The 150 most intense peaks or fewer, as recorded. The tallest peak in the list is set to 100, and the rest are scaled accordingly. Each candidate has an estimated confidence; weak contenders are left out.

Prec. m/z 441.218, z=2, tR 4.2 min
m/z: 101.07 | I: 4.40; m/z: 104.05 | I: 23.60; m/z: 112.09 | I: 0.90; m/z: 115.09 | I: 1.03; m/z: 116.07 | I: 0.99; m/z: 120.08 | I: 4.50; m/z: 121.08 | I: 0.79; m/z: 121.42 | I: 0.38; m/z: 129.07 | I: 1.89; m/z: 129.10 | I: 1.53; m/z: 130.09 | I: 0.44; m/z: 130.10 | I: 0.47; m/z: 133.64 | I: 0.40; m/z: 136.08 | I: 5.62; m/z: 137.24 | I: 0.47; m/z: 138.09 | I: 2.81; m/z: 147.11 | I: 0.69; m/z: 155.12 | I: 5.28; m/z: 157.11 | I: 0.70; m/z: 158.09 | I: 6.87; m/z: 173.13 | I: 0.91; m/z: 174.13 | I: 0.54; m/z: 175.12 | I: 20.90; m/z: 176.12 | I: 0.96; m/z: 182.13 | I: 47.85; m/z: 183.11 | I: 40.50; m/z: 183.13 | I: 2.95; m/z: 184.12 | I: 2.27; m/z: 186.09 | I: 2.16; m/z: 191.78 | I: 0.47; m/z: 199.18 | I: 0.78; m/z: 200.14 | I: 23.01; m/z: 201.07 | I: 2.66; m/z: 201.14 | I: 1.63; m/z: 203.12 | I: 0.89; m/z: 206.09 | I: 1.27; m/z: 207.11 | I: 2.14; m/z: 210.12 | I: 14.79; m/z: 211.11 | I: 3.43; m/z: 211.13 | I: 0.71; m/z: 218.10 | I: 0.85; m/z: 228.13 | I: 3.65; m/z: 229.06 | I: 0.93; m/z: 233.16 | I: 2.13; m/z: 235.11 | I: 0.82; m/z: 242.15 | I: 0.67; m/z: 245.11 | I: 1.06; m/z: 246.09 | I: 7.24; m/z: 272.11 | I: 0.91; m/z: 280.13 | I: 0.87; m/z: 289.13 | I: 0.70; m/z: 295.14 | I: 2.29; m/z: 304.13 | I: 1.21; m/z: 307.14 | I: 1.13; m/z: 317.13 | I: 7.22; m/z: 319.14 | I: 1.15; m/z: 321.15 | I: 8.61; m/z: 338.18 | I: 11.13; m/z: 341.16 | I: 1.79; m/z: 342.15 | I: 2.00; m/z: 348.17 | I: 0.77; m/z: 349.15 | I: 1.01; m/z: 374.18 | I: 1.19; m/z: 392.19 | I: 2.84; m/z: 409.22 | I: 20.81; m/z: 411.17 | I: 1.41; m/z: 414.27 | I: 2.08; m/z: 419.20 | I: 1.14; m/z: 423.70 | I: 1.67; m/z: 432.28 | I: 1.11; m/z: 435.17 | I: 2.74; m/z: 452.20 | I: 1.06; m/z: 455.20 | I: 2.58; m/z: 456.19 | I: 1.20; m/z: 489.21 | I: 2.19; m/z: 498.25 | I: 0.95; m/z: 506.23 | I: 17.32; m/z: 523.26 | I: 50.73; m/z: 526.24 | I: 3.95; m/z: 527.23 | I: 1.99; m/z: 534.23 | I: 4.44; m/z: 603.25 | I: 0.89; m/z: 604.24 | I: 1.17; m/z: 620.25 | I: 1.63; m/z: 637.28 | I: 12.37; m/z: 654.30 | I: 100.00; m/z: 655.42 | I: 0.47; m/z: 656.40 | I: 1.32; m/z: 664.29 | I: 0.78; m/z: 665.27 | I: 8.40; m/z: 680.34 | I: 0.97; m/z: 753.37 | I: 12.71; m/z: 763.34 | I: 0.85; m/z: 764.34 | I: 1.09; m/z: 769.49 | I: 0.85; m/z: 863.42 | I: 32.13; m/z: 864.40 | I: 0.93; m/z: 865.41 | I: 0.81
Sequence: QVMNAYR
Estimated probability: 99%
Chemical formula: C37H60N12O11S | Cleavages seen: 6 of 6 | Neutral mass: 880.421 Da | Stretches of unproven order: none
Assignments:
101.07: a1+
104.05: imm(M)
112.09: imm(R-NH3)
136.08: imm(Y)
157.11: y1-H2O+
158.09: y1-NH3+
175.12: y1+
176.12: y1+ iso1
186.09: int(NA)
200.14: a2+
201.14: a2+ iso1
207.11: int(AY-CO)
210.12: b2-H2O+
211.11: b2-NH3+
211.13: b2-H2O+ iso1
218.10: int(MN-CO)
228.13: b2+
235.11: int(AY)
246.09: int(MN)
317.13: int(MNA)
319.14: y5-NH3++
321.15: y2-NH3+
338.18: y2+
341.16: b3-H2O+
342.15: b3-NH3+
349.15: int(NAY)
392.19: y3-NH3+
409.22: y3+
455.20: b4-H2O+
456.19: b4-NH3+
506.23: y4-NH3+
523.26: y4+
526.24: b5-H2O+
527.23: b5-NH3+
637.28: y5-NH3+
654.30: y5+
753.37: y6+

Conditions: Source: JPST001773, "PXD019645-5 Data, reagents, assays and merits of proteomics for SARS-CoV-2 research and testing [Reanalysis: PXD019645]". Protease: trypsin. Run on Orbitrap Fusion Lumos.